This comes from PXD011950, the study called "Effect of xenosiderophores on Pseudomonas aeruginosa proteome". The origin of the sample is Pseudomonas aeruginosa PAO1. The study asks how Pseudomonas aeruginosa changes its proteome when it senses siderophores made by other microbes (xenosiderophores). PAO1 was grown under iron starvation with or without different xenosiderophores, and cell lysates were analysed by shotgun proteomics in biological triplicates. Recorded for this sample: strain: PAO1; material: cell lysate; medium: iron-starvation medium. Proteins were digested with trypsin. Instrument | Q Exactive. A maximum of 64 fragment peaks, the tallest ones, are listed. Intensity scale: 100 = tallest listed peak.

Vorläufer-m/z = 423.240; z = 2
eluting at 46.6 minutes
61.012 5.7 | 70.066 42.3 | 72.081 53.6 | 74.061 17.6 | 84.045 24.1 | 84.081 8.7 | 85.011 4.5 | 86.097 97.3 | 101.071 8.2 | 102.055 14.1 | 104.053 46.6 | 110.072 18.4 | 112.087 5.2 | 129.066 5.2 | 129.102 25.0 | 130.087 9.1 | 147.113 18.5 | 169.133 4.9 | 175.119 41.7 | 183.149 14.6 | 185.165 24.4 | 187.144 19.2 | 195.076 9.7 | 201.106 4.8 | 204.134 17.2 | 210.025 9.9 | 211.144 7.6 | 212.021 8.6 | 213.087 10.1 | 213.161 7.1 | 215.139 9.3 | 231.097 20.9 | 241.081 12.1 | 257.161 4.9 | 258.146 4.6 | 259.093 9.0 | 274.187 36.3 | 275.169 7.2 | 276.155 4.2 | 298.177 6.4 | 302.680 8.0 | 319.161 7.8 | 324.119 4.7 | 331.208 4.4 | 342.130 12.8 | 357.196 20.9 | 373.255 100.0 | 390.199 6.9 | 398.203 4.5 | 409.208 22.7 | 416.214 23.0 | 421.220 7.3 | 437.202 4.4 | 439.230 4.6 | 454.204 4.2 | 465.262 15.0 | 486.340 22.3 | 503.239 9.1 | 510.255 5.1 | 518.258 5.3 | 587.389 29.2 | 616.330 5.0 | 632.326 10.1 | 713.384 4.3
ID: EETIVVR
Estimated confidence: confident
Monoisotopic mass: 844.4654 Da; Explained intensity: 54%; Organism: Pseudomonas aeruginosa; Residues the ladder does not order: none
Assignments: 72.081: imm. V, 74.061: imm. T, 84.045: imm. E-18, 86.097: imm. L/I, 102.055: a1, 112.087: imm. R-17, 175.119: y1, 185.165: internal IV-28, 187.144: internal TI-28, 213.161: internal IV, 215.139: internal TI, 231.097: a2, 241.081: b2-18, 257.161: y2-17, 259.093: b2, 274.187: y2, 342.130: b3-18, 373.255: y3, 486.340: y4, 587.389: y5